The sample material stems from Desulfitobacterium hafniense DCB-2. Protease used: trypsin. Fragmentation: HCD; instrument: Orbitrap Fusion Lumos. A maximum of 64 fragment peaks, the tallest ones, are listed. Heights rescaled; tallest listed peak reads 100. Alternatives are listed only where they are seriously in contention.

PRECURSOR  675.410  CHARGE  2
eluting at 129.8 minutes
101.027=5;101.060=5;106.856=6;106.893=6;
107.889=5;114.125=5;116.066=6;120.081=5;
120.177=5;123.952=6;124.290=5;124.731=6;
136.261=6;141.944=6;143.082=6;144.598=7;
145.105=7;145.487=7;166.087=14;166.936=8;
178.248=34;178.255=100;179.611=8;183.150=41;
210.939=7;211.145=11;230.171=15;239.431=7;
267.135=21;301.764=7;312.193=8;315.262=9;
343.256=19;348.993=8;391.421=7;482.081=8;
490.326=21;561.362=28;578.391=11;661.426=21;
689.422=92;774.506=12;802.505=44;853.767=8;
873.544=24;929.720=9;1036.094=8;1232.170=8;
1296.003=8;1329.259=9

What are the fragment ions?
ion	m/z
immonium F	120.081
y1	166.087
tag ion	230.171
y2	267.135
int. PIT	312.193
a1	315.262
b1	343.256
b2	490.326
b3	561.362
a4	661.426
b4	689.422
a5	774.506
b5	802.505
b6	873.544

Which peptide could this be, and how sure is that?
(+229.16)-IFAQLAPITF
How sure: confident, 99%

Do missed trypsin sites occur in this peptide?
The peptide contains none.

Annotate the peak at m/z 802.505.
You are looking at b5 at m/z 802.505, which corresponds to the first 5 residues (IFAQL), charge 1+.

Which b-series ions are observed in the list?
b1, b2, b3, b4, b5 and b6.